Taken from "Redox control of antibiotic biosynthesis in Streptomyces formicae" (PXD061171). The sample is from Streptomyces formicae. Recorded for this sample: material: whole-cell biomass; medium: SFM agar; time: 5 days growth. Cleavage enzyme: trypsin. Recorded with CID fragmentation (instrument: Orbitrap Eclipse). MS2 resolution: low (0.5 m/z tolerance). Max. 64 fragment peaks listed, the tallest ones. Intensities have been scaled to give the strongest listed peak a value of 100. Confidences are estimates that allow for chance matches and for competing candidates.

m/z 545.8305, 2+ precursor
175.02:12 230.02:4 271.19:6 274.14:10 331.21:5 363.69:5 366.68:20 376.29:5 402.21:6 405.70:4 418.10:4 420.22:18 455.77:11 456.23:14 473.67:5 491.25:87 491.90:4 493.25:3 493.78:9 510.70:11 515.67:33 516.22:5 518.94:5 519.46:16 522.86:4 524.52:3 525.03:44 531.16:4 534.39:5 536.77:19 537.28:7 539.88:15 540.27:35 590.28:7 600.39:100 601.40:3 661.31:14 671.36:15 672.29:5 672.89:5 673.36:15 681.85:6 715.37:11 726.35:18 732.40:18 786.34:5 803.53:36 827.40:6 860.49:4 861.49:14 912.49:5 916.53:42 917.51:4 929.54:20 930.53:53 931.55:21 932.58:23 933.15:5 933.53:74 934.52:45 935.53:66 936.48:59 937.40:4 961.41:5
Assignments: 175.02 (y1 +R) | 600.39 (y6) | 715.37 (y7 +D) | 376.29 (b1 +[TMTpro]-A) | 491.25 (b2 +D) | 590.28 (b3 +V) | 661.31 (b4 +A) | 732.40 (b5 +A) | 803.53 (b6 +A) | 916.53 (b7 +L) | 271.19 (y2-NH3) | 536.77 (precursor-H2O++) | 601.40 (y6 iso1) | 917.51 (b7 iso1)
Top candidate: [TMTpro]-ADVAAALR
Confidence: 99%
Chemical formula: C41[13C]7H84N12[15N]2O14
Calculated monoisotopic mass: 1089.6467 Da
Error: -0.2 ppm
Intensity explained: 32%
Backbone bonds with an ion: 7 of 7
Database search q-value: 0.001
Precursor neutral mass: 1089.646 Da